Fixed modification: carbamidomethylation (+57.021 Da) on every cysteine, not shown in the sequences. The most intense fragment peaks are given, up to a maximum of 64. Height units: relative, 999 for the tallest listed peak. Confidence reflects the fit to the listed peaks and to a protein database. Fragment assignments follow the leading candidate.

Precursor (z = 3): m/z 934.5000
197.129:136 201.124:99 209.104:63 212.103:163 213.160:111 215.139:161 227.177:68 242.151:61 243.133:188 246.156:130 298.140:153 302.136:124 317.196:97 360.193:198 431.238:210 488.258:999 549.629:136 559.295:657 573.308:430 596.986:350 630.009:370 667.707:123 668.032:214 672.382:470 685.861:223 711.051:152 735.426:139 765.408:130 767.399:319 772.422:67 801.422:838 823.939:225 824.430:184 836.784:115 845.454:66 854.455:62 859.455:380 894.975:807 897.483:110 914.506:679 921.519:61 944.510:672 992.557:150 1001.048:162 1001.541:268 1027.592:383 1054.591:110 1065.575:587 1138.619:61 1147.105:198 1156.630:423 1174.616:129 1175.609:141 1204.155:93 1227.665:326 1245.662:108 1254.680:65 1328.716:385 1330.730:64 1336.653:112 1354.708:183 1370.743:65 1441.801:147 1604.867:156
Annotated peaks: y5 at 488.258 | y8 at 801.422 | y9 at 914.506 | y6 at 559.295 | y7 at 672.382 | y11 at 1156.630 | y13 at 1328.716 | y10 at 1027.592 | y12 at 1227.665 | y4 at 431.238 | int(PVY) at 360.193 | int(LE) at 243.133 | int(LT) at 215.139 | y15 at 1604.867 | y14 at 1441.801 | int(PV) at 197.129 | y2 at 246.156 | int(TAE) at 302.136 | int(VL) at 213.160 | y9-NH3 at 897.483 | y3 at 317.196 | int(IL) at 227.177 | int(AAV) at 242.151 | y11-H2O at 1138.619
Candidate sequences:
- (ac)-AGAPVYLAAVLEYLTAEILELAGNAAR [90%]
Calculated monoisotopic mass: 2800.5011 Da | Bond coverage: 14 of 26 | Observed mass: 2800.478 Da | Order not fixed by the main ion series: A1-E12, A26-R27

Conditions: Organism: Homo sapiens. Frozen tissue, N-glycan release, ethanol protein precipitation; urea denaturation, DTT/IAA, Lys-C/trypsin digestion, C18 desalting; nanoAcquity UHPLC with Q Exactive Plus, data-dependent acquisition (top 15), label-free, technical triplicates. The sample: material: lung tissue; clinical group: adjacent non-malignant lung tissue; method: nanoLC-MS/MS, Q Exactive Plus, data-dependent, label-free. The fragmentation method was HCD.